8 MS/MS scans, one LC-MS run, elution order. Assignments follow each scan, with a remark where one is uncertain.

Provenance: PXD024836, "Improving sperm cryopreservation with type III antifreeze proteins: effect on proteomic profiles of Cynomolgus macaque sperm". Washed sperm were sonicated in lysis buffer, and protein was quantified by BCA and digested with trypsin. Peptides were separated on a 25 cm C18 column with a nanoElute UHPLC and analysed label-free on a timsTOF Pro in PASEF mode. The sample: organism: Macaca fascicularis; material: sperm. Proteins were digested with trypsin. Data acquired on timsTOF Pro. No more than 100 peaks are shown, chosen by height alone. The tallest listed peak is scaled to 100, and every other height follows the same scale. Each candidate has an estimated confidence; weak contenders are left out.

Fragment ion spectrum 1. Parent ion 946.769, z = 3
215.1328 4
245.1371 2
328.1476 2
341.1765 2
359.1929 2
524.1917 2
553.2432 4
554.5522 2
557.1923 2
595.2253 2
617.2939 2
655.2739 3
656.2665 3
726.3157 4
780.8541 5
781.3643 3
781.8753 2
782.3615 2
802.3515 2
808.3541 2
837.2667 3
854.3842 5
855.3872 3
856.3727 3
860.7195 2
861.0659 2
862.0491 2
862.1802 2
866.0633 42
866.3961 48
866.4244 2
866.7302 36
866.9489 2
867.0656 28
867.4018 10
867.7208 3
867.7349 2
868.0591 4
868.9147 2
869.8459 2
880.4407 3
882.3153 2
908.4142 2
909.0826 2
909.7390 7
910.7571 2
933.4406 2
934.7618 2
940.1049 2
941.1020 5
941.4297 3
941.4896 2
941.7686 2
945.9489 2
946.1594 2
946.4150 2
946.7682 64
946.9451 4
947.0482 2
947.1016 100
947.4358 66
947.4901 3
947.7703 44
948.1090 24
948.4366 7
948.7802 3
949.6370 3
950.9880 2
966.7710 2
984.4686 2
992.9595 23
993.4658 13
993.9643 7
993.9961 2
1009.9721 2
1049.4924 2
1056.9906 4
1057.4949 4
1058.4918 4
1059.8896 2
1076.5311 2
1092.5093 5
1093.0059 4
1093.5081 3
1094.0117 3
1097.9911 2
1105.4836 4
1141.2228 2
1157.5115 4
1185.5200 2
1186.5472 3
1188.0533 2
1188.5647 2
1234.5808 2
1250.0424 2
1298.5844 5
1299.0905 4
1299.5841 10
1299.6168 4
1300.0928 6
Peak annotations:
328.15,PET internal
359.19,ETK internal
553.24,y10++
617.29,y11++
726.32,b7+
780.85,y14++
854.38,b8+
855.39,b8+ iso1
866.06,y24+++
866.40,y24+++ iso1
866.73,y24+++ iso2
867.07,y24+++ iso3
933.44,b9-H2O+
941.10,precursor-NH3+++
941.43,precursor-NH3+++ iso1
941.77,precursor-NH3+++ iso2
946.77,precursor+++
947.10,precursor+++ iso1
947.44,precursor+++ iso2
947.77,precursor+++ iso3
992.96,y18++
993.47,y18++ iso1
993.96,y18++ iso2
1056.99,y19++
1057.49,y19++ iso1
1092.51,y20++
1093.01,y20++ iso1
1093.51,y20++ iso2
1094.01,y20++ iso3
1105.48,y10+
1185.52,y22++
1250.04,y23++
1298.58,y24++
1299.09,y24++ iso1
1299.58,y24++ iso2
1300.09,y24++ iso3
Peptide candidates: {"LEPEGEAQPQAQPETKPEGT(-h2o)AM(ox)QMSR": "15%", "LEPEGEAQPQAQPETKPEGT(-h2o)AMQM(ox)SR": "10%", "LEPEGEAQPQAQPETKPEGTAMQM(ox)S(-h2o)R": "10%", "something else": "65%"}
Same sequence; the site is what is uncertain.

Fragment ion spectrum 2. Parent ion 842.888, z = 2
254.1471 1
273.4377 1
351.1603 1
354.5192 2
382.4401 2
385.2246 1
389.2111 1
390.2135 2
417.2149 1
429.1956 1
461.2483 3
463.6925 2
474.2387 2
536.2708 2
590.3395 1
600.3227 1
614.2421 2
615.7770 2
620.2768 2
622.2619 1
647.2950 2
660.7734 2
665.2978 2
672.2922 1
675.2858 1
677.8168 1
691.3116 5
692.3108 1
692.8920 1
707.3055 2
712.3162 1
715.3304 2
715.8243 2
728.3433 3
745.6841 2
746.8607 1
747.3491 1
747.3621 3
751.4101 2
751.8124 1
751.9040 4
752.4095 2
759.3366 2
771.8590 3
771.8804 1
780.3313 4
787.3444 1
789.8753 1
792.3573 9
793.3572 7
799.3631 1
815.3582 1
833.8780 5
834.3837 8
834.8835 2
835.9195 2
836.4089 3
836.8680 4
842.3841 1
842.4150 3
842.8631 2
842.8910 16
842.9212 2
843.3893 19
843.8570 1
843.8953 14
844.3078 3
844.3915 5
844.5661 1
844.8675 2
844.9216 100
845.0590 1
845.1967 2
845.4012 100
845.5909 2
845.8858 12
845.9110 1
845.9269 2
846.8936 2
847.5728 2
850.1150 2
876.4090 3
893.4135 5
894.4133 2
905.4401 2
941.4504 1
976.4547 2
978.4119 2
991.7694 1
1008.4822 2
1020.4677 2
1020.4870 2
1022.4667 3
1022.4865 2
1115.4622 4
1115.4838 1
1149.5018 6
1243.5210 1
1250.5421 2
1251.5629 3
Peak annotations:
254.15,b3-H2O+
417.21,b4-H2O+
536.27,b5+
620.28,y5+
647.30,b6-H2O+
665.30,b6+
691.31,y6+
692.31,y6+ iso1
707.31,y12++
780.33,b7+
792.36,y7+
793.36,y7+ iso1
833.88,precursor-H2O++
834.38,precursor-NH3++
834.88,precursor-NH3++ iso1
842.89,precursor++
843.39,precursor++ iso1
843.90,precursor++ iso2
844.39,precursor++ iso3
893.41,b8+
894.41,b8+ iso1
905.44,y8+
976.45,b9-H2O+
1020.47,y9+
1149.50,y10+
1250.54,y11+
Peptide candidates: {"LGTYTEDITAC(cam)GQQK": "90%"}

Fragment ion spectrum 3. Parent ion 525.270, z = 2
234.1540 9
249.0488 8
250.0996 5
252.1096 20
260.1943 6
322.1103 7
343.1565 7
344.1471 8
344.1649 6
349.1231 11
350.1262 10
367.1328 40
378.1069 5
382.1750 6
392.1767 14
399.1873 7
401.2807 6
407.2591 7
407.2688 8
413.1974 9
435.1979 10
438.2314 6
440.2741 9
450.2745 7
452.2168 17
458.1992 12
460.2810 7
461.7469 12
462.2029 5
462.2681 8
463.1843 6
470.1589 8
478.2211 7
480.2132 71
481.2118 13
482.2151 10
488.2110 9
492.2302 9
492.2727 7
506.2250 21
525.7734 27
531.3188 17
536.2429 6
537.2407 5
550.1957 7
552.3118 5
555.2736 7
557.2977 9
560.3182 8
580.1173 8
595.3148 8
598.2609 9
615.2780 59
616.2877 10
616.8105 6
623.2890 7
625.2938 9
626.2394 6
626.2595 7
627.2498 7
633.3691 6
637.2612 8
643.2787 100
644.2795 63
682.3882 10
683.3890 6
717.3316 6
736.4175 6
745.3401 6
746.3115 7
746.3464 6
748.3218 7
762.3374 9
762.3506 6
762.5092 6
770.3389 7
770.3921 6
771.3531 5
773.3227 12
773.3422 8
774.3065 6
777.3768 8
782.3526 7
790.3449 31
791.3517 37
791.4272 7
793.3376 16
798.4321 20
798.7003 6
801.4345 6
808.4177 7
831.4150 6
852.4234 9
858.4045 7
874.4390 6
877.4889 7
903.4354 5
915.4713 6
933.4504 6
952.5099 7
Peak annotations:
252.11,b2+
260.19,y2+
343.16,NDL internal
349.12,b3-H2O+
367.13,b3+
392.18,DLY internal
407.26,y3+
452.22,b7++
462.20,b4-H2O+
463.18,b4-NH3+
480.21,b4+
481.21,b4+ iso1
552.31,y4-H2O+
643.28,b5+
644.28,b5+ iso1
762.35,a6+
773.32,b6-NH3+
790.34,b6+
798.43,y6+
903.44,b7+
Peptide candidates: {"HNDLYFIK": "98%"}

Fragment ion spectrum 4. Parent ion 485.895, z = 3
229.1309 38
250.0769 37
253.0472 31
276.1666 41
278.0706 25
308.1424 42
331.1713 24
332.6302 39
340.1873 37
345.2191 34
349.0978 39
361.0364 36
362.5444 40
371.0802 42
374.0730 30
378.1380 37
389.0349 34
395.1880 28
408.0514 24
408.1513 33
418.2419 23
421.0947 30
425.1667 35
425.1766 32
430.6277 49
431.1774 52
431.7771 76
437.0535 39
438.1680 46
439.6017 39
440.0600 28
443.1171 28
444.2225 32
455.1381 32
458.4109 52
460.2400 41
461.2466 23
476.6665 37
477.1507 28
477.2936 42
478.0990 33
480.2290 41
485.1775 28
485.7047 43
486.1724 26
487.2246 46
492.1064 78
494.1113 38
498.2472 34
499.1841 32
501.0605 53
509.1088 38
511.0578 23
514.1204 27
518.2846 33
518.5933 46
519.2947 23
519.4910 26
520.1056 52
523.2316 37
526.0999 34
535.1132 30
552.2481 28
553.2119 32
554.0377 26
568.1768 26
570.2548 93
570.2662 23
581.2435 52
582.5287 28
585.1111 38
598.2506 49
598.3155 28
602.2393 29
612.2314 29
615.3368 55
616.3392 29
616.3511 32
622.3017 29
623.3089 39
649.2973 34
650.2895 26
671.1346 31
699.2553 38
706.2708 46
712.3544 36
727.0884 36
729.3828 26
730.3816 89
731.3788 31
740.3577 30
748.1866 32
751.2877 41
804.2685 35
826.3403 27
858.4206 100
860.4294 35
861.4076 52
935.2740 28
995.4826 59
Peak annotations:
276.17,y2+
480.23,precursor-NH3+++
498.25,y8++
518.28,y4+
570.27,a5+
598.25,b5+
598.32,y5-NH3+
615.34,y5+
616.34,y5+ iso1
622.30,y10++
712.35,y6-NH3+
729.38,y6+
858.42,y7+
995.48,y8+
Peptide candidates: {"PDFTHENPLETR": "90%"}

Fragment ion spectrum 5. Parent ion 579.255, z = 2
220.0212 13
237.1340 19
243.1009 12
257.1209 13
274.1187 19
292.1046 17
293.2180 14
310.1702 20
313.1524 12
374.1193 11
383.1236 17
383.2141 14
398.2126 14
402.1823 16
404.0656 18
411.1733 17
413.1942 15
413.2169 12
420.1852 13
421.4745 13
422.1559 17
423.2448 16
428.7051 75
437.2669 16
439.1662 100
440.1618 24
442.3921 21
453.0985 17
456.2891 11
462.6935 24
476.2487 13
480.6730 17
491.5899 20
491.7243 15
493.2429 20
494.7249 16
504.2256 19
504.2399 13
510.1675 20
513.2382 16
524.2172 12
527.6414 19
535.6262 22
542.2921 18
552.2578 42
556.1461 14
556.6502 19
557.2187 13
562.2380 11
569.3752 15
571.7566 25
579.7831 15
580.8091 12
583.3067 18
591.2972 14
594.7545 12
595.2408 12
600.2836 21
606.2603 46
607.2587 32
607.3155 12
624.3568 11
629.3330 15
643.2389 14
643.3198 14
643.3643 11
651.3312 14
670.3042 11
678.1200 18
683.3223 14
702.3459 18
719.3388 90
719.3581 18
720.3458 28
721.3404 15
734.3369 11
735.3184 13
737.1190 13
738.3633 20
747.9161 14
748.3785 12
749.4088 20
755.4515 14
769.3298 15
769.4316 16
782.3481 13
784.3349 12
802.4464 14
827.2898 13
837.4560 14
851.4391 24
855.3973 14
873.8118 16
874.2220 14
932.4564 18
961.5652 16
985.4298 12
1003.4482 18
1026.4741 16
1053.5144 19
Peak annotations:
257.12,y2+
274.12,a2+
402.18,y3-H2O+
411.17,a3+
420.19,y3+
428.71,y6++
439.17,b3+
552.26,b4+
606.26,y4+
607.26,y4+ iso1
719.36,y5+
Peptide candidates: {"DWHLWYTH": "98%"}

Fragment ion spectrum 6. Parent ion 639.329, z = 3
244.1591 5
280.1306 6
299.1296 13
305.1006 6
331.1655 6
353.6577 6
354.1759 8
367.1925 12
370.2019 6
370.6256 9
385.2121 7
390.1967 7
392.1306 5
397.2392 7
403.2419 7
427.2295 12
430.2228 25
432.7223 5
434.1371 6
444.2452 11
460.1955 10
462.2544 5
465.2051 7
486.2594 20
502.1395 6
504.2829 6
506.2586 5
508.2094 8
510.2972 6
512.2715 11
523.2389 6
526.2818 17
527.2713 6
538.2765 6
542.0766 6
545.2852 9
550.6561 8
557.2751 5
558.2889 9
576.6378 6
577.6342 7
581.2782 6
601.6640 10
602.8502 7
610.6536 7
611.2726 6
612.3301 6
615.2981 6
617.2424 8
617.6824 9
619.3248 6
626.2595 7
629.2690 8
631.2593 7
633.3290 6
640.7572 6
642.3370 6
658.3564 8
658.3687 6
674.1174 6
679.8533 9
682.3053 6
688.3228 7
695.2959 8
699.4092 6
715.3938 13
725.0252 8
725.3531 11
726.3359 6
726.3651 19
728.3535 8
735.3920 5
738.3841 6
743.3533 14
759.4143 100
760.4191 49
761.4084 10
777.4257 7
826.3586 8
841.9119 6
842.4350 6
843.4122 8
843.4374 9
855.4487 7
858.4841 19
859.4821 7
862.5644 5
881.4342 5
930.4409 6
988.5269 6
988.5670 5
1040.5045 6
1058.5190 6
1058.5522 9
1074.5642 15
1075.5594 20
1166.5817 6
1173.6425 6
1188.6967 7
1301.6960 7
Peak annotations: -
Peptide candidates: no confident match

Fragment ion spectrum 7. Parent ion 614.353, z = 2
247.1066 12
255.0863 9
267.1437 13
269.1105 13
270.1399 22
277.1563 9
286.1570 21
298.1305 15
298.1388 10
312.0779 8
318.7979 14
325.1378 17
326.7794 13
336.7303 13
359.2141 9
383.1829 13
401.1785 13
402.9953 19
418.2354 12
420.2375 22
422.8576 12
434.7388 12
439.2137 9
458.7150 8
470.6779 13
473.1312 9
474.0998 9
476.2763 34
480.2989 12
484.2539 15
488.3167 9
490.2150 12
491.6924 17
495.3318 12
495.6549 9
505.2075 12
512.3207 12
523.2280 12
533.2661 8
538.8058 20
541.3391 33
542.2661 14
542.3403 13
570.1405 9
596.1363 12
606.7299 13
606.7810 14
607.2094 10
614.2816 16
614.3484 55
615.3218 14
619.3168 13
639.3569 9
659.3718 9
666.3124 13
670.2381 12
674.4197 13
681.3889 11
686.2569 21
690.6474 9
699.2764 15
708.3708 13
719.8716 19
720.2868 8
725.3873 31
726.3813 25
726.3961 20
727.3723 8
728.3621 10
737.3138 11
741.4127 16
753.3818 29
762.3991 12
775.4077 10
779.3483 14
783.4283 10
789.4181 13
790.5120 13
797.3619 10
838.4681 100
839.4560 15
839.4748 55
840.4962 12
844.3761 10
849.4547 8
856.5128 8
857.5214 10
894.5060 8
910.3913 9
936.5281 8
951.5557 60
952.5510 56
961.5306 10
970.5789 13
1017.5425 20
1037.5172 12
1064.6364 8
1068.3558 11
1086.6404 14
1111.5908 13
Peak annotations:
277.16,b2+
298.14,LS(-h2o)D internal
476.28,y9++
541.34,y5+
542.34,y5+ iso1
614.35,precursor++
708.37,y7-NH3+
725.39,y7+
726.40,y7+ iso1
838.47,y8+
839.47,y8+ iso1
951.56,y9+
952.55,y9+ iso1
1064.64,y10+
Peptide candidates: {"YLLLS(-h2o)DLPGVR": "45%", "YLLLSD(-h2o)LPGVR": "45%"}
Same sequence; the site is what is uncertain.

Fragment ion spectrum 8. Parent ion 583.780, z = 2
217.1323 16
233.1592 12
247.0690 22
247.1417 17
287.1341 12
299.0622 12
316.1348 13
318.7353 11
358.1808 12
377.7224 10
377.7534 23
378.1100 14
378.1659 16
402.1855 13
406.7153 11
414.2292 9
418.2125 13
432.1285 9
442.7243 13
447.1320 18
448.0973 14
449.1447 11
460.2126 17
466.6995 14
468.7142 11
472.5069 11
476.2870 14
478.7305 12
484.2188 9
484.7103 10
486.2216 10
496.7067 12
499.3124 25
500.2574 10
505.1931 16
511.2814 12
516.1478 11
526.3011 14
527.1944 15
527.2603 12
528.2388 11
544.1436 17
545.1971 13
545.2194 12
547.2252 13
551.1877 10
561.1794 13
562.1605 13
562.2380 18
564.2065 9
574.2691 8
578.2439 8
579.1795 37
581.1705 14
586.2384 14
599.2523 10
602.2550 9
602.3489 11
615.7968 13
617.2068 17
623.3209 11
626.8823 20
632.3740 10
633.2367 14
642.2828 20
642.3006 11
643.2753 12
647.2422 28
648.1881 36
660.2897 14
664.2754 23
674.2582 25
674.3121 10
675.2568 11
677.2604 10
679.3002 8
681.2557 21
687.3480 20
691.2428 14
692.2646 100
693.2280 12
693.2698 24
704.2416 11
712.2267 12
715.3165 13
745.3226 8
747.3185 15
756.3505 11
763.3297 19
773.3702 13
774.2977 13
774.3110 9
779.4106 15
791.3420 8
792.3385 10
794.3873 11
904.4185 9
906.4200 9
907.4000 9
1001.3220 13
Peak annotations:
247.07,b2+
378.11,b3+
447.13,b4-H2O+
551.19,a5+
561.18,b5-H2O+
562.16,b5-NH3+
579.18,b5+
674.26,b6-H2O+
675.26,b6-H2O+ iso1
692.26,b6+
693.27,b6+ iso1
774.31,b7-NH3+
791.34,b7+
904.42,b8+
Peptide candidates: {"MDMSNIVLML": "98%"}